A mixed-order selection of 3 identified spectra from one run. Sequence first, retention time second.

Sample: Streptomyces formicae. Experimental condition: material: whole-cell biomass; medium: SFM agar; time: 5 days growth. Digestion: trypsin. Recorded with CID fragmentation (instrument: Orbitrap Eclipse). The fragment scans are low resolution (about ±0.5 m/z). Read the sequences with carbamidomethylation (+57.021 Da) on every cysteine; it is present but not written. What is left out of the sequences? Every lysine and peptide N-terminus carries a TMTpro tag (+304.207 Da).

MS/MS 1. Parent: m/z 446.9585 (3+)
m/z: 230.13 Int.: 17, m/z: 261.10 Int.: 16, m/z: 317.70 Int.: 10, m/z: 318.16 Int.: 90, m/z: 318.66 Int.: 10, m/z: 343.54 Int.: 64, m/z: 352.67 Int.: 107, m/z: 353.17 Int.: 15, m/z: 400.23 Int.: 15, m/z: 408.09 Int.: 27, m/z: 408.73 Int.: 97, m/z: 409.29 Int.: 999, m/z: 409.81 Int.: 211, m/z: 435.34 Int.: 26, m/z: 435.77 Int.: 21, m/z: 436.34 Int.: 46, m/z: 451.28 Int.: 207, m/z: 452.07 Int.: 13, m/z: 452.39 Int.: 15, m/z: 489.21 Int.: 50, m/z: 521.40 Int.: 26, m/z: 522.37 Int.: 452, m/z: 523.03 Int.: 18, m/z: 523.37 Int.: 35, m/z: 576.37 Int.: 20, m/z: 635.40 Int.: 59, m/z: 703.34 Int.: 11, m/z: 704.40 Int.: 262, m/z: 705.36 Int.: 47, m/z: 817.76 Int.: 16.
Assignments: y(1) 451.28, y(2) 522.37, y(3) 635.40, y(3)++ 318.16, b(2) 489.21, b(3) 576.37, b(4) 704.40, b(4)++ 352.67, b(5)++ 409.29, b(6)-H2O++ 435.77, b(4) isotope 705.36
Assignment: ALSQLAK, 98%
Elution time: 65.0 minutes

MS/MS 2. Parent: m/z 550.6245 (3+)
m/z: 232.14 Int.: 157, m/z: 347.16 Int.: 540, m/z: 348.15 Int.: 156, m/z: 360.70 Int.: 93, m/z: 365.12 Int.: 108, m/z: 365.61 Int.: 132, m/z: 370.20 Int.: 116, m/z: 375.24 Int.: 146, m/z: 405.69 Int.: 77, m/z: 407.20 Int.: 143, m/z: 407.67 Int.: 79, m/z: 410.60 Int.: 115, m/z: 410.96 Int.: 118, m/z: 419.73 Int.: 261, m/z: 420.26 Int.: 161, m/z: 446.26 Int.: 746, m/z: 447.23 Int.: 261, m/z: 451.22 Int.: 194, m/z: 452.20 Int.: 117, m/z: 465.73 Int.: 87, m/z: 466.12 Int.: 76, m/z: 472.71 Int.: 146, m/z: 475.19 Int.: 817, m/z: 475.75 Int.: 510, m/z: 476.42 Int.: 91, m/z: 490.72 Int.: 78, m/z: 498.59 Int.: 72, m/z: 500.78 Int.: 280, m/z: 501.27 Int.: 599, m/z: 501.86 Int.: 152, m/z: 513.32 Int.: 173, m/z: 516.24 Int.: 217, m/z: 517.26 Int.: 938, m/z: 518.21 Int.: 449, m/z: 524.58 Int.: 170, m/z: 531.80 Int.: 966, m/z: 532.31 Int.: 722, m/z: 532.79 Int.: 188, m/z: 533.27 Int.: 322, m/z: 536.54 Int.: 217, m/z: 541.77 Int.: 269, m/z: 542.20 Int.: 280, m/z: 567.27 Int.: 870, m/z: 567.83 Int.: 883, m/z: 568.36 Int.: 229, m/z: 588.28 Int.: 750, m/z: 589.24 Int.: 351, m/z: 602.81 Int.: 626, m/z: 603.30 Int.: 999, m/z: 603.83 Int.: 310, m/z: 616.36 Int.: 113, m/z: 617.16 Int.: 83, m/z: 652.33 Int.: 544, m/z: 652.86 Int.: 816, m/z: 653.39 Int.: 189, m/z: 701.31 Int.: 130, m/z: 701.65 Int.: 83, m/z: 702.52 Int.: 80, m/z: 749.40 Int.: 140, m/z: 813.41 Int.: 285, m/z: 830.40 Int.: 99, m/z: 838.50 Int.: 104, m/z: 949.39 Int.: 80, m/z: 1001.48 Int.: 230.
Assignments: y(2) 232.14, y(3) 347.16, y(4) 446.26, y(5) 517.26, y(6) 588.28, y(8) 830.40, y(9)++ 451.22, b(5) 749.40, b(7) 949.39, b(7)++ 475.19, b(10)++ 603.30, b(11)++ 652.33, y(8)-NH3 813.41, y(8)-NH3++ 407.67, b(7)-H2O++ 466.12, b(9)++ or y(11)++ 567.27
Assignment: AAAACAELAAVDGR, 99%
Elution time: 63.9 minutes

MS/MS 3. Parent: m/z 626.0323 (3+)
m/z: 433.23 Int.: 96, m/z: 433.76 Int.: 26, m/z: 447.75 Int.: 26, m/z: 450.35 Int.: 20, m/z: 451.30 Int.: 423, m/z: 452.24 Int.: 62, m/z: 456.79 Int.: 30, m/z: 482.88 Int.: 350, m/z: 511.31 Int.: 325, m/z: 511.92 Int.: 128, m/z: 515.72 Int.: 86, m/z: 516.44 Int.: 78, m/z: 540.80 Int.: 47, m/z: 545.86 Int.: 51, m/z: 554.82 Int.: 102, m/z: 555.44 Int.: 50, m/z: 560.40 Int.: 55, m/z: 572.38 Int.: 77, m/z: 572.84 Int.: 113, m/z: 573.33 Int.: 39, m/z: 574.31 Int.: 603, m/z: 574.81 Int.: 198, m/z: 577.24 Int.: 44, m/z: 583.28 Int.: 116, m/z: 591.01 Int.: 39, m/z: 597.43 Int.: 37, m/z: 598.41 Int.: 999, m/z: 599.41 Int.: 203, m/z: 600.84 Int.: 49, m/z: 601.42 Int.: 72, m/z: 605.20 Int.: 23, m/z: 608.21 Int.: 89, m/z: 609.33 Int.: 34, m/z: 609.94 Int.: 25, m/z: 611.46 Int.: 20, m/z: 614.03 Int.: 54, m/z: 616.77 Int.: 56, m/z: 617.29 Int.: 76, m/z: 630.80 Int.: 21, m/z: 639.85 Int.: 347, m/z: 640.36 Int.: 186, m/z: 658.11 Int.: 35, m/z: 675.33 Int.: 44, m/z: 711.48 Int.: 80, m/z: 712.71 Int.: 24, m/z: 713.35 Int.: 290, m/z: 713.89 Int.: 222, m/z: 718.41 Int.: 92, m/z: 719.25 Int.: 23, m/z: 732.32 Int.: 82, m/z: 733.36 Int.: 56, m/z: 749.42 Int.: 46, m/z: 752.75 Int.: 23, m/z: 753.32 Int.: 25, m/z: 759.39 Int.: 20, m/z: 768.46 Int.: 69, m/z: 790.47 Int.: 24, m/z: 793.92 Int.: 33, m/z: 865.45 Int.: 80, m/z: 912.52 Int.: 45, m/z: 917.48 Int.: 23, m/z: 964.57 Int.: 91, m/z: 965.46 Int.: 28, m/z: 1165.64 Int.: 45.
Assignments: y(1) 451.30, y(2) 598.41, y(3) 711.48, y(4) 768.46, y(6) 912.52, y(6)++ 456.79, b(5) 718.41, b(6) 865.45, b(7) 964.57, b(7)++ 482.88, b(8)++ 511.31, b(9)++ 554.82, b(10) 1165.64, b(10)++ 583.28, b(11)++ 639.85, b(12)++ 713.35, b(4)-H2O 601.42, b(10)-H2O++ 574.31, b(2) or b(6)++ 433.23, y(1) isotope 452.24, y(2) isotope 599.41, b(5) isotope 719.25, b(7) isotope 965.46
Assignment: GAEGVFVGSGIFK, 99%
Elution time: 86.9 minutes